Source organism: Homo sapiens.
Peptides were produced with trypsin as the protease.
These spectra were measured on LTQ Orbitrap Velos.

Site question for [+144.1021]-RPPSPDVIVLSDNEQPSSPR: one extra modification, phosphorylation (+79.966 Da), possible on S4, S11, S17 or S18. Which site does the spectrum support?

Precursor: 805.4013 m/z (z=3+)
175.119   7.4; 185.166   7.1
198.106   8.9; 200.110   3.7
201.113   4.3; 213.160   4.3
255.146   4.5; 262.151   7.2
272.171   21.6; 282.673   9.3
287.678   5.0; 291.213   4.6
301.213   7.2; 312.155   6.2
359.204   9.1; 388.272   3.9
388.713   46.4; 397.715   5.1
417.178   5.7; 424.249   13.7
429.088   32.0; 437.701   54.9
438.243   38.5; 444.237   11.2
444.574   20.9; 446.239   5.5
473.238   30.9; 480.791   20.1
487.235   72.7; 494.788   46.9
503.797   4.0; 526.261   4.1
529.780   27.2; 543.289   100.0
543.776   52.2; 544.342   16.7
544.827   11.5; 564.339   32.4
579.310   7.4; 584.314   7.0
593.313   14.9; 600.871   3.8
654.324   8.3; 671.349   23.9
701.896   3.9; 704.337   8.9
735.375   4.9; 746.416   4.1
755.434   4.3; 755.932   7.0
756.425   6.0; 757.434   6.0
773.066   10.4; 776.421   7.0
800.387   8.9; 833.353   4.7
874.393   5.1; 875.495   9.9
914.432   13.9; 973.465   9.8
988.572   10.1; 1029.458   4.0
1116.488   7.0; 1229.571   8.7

Looking at b6(2+) at 437.701, b7(2+) at 487.235 and b8(2+) at 543.776, the match is with S4, not with S11. For b6(2+) at 437.701, b7(2+) at 487.235 and y5 at 543.289, S4 gives a match and placement on S17 gives none. Placement on S4 fits b6(2+) at 437.701, b7(2+) at 487.235 and y5 at 543.289; placement on S18 does not. Site: S4. Peptide: [+144.1021]-RPPS[+79.9663]PDVIVLSDNEQPSSPR.

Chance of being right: 99%
Labelled peaks:
m/z 543.29: y5
m/z 487.24: b7(2+)
m/z 437.70: b6(2+)
m/z 543.78: b8(2+)
m/z 494.79: b8-98(2+)
m/z 388.71: b6-98(2+)
m/z 438.24: b7-98(2+)
m/z 564.34: b4-98
m/z 671.35: y6
m/z 272.17: y2
m/z 593.31: b9(2+)
m/z 914.43: y8
m/z 988.57: b8-98
m/z 875.50: b7-98
m/z 973.47: b7
m/z 282.67: b4-98(2+)
m/z 359.20: y3
m/z 800.39: y7
m/z 1229.57: y11
m/z 654.32: y6-17
m/z 175.12: y1
m/z 301.21: b1
m/z 185.17: internal VI-28
m/z 776.42: b6-98
m/z 1116.49: y10
m/z 312.16: internal PDV
m/z 446.24: y4
m/z 874.39: b6
m/z 255.15: y2-17
m/z 213.16: internal VI
m/z 526.26: y5-17
m/z 1029.46: y9
m/z 701.90: b12-98(2+)
m/z 600.87: b10-98(2+)